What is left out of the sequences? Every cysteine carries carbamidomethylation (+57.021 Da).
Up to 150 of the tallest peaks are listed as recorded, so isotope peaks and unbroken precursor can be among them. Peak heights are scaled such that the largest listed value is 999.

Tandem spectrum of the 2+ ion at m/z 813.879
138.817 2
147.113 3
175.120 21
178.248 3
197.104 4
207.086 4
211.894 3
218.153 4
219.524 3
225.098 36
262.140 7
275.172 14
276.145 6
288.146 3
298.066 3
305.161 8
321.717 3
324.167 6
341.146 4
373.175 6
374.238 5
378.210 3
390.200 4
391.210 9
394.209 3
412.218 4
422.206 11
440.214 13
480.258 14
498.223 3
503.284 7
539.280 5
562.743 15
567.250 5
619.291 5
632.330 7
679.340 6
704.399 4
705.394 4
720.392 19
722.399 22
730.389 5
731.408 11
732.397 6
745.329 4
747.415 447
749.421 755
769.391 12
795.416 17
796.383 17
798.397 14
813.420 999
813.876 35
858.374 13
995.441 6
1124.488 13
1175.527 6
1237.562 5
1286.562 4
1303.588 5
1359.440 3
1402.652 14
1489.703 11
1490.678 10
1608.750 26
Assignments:
147.113,y1 +K
262.140,y2 +D
390.200,y3 +Q
503.284,y4 +L
632.330,y5 +E
769.391,y6 +H
1175.527,y9 +DQY
1303.588,y10 +Q
1402.652,y11 +V
1489.703,y12 +S
225.098,b2 +HS
324.167,b3 +V
567.250,b5 +QD
858.374,b7 +QY
995.441,b8 +H
498.223,b8 2+
1124.488,b9 +E
562.743,b9 2+
1237.562,b10 +L
619.291,b10 2+
373.175,y3-NH3
1286.562,y10-NH3
207.086,b2-H2O
197.104,a2
813.876,parent 2+
Sequence: HSVQDQYHELQDK
Confidence: fairly confident
Chemical formula: C69H103N21O25
Calculated monoisotopic mass: 1625.7434 Da
Protein match: MICOS complex subunit (LOC113492951, A0A7E5VE27)
Residues: 96-108
Organism: Trichoplusia ni
Precursor neutral mass: 1625.743 Da
Residues the ladder does not order: Q6-Y7

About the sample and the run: Organisms in this study: Spodoptera frugiperda and Trichoplusia ni. Sample details: strain: High Five; material: cells; extract: tryptic peptides, high pH reversed-phase prefractionated; method: MaxQuant Andromeda peak list, HCD FTMS. Cleaved with trypsin. Where isotope peaks gave a fragment's charge, it was converted to its singly charged m/z.